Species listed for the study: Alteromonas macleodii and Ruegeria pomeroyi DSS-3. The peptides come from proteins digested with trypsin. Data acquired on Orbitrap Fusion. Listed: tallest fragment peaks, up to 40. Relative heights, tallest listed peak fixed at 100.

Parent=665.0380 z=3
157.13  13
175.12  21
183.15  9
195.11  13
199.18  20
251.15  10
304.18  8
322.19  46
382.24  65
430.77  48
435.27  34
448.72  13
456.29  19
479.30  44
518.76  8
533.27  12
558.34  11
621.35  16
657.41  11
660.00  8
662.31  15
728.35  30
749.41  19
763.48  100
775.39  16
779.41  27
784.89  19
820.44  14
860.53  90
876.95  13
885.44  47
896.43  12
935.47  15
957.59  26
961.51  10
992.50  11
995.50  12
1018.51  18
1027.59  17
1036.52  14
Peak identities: 157.13 a2; 175.12 y1; 195.11 internal-PP; 251.15 internal-LH; 304.18 b3-H2O; 322.19 b3; 382.24 y7²⁺; 430.77 y8²⁺; 435.27 b4; 456.29 y4; 479.30 y9²⁺; 518.76 b9²⁺; 621.35 b5; 749.41 b6; 763.48 y7; 820.44 b7; 860.53 y8; 935.47 b8; 957.59 y9; 1018.51 b9-H2O; 1036.52 b9
Sequences that fit:
#1 ALHLWQADTPPPPLPLAR (99%)
Mods: none; Formula: C94H145N25O23; Theoretical neutral mass: 1992.0945 Da; Protein: tRNA dimethylallyltransferase (miaA, Q5LSV5); Location: 173-190